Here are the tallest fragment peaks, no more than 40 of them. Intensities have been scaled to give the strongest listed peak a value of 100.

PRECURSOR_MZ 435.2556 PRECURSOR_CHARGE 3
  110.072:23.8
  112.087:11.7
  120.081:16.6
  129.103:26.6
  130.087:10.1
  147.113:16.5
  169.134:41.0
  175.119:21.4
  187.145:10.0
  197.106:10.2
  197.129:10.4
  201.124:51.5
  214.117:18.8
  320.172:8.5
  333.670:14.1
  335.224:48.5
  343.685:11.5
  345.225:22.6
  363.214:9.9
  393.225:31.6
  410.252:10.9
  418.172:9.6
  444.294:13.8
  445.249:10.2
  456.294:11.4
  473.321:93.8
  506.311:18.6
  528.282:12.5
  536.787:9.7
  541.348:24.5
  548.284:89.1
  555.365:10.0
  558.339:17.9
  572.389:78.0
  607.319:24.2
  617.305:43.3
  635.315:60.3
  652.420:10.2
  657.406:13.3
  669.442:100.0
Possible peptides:
  RYDLSPVGRLK: 99%
Elemental formula: C58H98N18O16; Monoisotopic mass: 1302.7408 Da; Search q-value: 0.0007; Source protein: DNA-directed RNA polymerase subunit beta (rpoB, A0A0K2GAJ6); Location: 401-411; Taxon: Nitrospira moscoviensis; Measured neutral mass: 1302.745 Da
Explained peaks: Imm-R-NH3 (112.087), y1-H2O (129.103), y1-NH3 (130.087), y1 (147.113), PV-CO internal (169.134), PV internal (197.129), LS internal (201.124), b2 (320.172), y6²⁺ (335.224), PVGR internal (410.252), b3-NH3 (418.172), y4-NH3 (456.294), y4 (473.321), b4 (548.284), y5-NH3 (555.365), y5 (572.389), a5 (607.319), b5-H2O (617.305), b5 (635.315), y6-NH3 (652.420), y6 (669.442)

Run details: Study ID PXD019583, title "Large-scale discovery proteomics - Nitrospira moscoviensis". In terms of species, the sample is from Nitrospira moscoviensis. Enzymatic digestion was performed using trypsin. MS/MS acquired on Q Exactive.